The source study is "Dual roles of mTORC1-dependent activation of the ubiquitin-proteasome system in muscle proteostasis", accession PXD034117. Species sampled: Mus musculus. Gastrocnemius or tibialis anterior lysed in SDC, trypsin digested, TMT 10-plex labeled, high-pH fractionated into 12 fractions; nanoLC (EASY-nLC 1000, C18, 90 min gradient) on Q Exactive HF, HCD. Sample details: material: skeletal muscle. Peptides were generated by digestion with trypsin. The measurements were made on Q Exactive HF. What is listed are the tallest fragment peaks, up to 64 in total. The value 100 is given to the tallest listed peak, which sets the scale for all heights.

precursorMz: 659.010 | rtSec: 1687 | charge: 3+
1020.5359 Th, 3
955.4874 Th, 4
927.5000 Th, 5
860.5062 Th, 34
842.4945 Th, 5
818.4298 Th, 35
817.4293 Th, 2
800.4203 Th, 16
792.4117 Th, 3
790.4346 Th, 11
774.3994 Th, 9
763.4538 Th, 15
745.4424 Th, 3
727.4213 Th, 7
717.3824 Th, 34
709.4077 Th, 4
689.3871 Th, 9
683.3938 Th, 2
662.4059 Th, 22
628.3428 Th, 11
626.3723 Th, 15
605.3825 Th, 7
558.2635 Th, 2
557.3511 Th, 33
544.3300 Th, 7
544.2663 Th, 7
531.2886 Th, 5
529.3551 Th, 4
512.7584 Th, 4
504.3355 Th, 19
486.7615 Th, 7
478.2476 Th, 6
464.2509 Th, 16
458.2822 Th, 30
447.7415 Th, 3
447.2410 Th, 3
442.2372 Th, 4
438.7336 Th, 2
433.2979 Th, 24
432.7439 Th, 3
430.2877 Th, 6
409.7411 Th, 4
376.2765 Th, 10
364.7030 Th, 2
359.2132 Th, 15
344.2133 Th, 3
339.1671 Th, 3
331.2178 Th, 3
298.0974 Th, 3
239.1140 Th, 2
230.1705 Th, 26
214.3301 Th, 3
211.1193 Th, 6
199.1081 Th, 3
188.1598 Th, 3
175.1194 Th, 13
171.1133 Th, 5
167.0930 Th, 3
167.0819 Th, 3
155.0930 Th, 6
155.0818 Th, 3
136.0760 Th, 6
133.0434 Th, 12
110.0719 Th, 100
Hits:
#1 [TMT6plex]-EVVC[Carbamidomethyl]THC[Carbamidomethyl]PTGTAGK[TMT6plex], confident
Mods: a TMT 6/10/11-plex tag on the N-terminus, carbamidomethylation on C4, carbamidomethylation on C7 and a TMT 6/10/11-plex tag on K14
Calculated mass: 1974.0069 Da
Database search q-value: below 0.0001
Protein match: Laminin subunit gamma-1 (Lamc1, P02468)
Precursor neutral mass: 1974.008 Da
Order taken from the database: none
Matched peaks: Imm-H (110.0719), Imm-C(cam) (133.0434), internal PT-CO (171.1133), internal PT (199.1081), internal TH-CO (211.1193), whole tag (230.1705), internal TH (239.1140), internal HC[Carbamidomethyl] (298.0974), a(1)+ (331.2178), b(1)+ (359.2132), y(1)+ (376.2765), a(2)+ (430.2877), y(2)+ (433.2979), b(2)+ (458.2822), b(6)++ (478.2476), y(3)+ (504.3355), a(3)+ (529.3551), b(3)+ (557.3511), b(7)++ (558.2635), y(4)+ (605.3825), y(5)+ (662.4059), a(4)+ (689.3871), b(4)+ (717.3824), y(6)-H2O+ (745.4424), y(6)+ (763.4538), a(5)+ (790.4346), b(5)-H2O+ (800.4203), b(5)+ (818.4298), y(7)-H2O+ (842.4945), y(7)+ (860.5062), a(6)+ (927.5000), b(6)+ (955.4874), y(8)+ (1020.5359)